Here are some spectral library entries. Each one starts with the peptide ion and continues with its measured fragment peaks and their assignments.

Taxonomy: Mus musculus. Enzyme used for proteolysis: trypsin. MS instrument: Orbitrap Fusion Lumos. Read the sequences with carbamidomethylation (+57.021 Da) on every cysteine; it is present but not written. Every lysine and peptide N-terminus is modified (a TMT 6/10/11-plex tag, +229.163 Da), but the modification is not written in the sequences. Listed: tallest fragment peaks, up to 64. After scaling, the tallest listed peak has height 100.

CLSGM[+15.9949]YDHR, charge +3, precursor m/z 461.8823
ion 110.071: 9.7 H immonium
ion 112.087: 2.4 R-NH3 immonium
ion 136.075: 18.4 Y immonium
ion 155.092: 2.0
ion 158.092: 4.4 y1-NH3
ion 175.118: 34.9 y1
ion 175.156: 4.6
ion 181.606: 4.6
ion 188.159: 2.7
ion 196.587: 3.0
ion 203.048: 2.4
ion 230.170: 21.2 cleaved tag
ion 234.075: 2.1
ion 234.134: 1.8
ion 238.148: 5.2
ion 247.196: 3.9
ion 252.145: 3.9
ion 253.093: 4.9 internal-DH
ion 262.128: 3.6
ion 276.134: 2.3
ion 294.167: 9.2 y2-H2O
ion 299.191: 5.5
ion 312.177: 100.0 y2
ion 337.156: 3.2
ion 345.179: 3.0
ion 362.205: 28.8 a1
ion 365.666: 2.4
ion 376.275: 1.9
ion 389.199: 2.3
ion 390.200: 86.5 b1
ion 392.167: 1.8
ion 398.146: 2.1
ion 412.275: 4.1
ion 416.156: 1.7 internal-YDH
ion 427.204: 12.2 y3
ion 429.748: 2.2
ion 429.793: 3.2
ion 440.549: 2.3 parent-CH4SO(3+)
ion 468.743: 1.9
ion 475.289: 11.3 a2
ion 503.284: 25.5 b2
ion 553.273: 4.7
ion 562.321: 5.2 a3
ion 572.256: 2.0 y4-H2O
ion 572.305: 17.8 b3-H2O
ion 573.241: 2.2 y4-NH3
ion 590.267: 12.7 y4
ion 590.316: 21.3 b3
ion 600.253: 2.9
ion 619.343: 3.9 a4
ion 629.327: 11.5 b4-H2O
ion 647.337: 48.4 b4
ion 655.322: 3.0
ion 673.305: 5.4 y5-CH4SO
ion 702.378: 3.1
ion 730.326: 8.8 y6-CH4SO
ion 730.374: 4.4 b5-CH4SO
ion 794.324: 1.9 y6
ion 794.374: 2.5 b5
ion 799.347: 1.9
ion 817.358: 4.8 y7-CH4SO
ion 865.443: 9.1
ion 922.586: 10.0
ion 1008.465: 3.6 b7-CH4SO
Certainty: 0.99

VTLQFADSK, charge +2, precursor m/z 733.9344
ion 120.081: 2.0 F immonium
ion 148.015: 11.2
ion 158.092: 2.4
ion 175.118: 5.0
ion 175.156: 4.2
ion 176.159: 8.9
ion 187.144: 2.3
ion 188.159: 10.5
ion 230.170: 100.0 cleaved tag
ion 244.149: 4.4
ion 248.180: 2.9
ion 301.243: 27.7 a1
ion 315.258: 2.8
ion 329.238: 31.1 b1
ion 343.197: 2.3 internal-TLQ
ion 343.254: 3.5
ion 356.156: 8.2
ion 376.275: 15.1 y1
ion 386.260: 6.0
ion 412.275: 5.6 b2-H2O
ion 430.286: 28.6 b2
ion 440.776: 3.0
ion 463.307: 47.0 y2
ion 465.730: 2.0
ion 467.166: 2.0
ion 485.328: 5.3
ion 515.376: 2.7 a3
ion 525.359: 2.2 b3-H2O
ion 530.182: 2.2
ion 543.370: 14.4 b3
ion 560.395: 3.8
ion 573.487: 2.0
ion 578.334: 12.3 y3
ion 598.412: 5.5
ion 620.356: 12.9
ion 643.434: 2.6 a4
ion 649.371: 10.7 y4
ion 671.428: 16.2 b4
ion 712.421: 4.9
ion 716.221: 2.1
ion 790.500: 2.6 a5
ion 796.440: 11.2 y5
ion 818.498: 6.9 b5
ion 870.480: 6.0
ion 889.534: 2.7 b6
ion 907.483: 3.4
ion 924.500: 5.0 y6
ion 981.515: 2.0
ion 1004.560: 8.9 b7
ion 1005.563: 18.0
ion 1037.582: 2.6 y7
ion 1038.586: 7.1
ion 1054.604: 3.5
ion 1092.596: 2.8
ion 1125.638: 3.8
ion 1138.630: 3.9 y8
ion 1139.632: 13.5
ion 1238.705: 7.4
ion 1292.723: 3.0
ion 1299.269: 2.1
ion 1309.740: 13.8
ion 1310.740: 31.2
ion 1313.766: 4.4
ion 1449.854: 4.7
Certainty: 0.99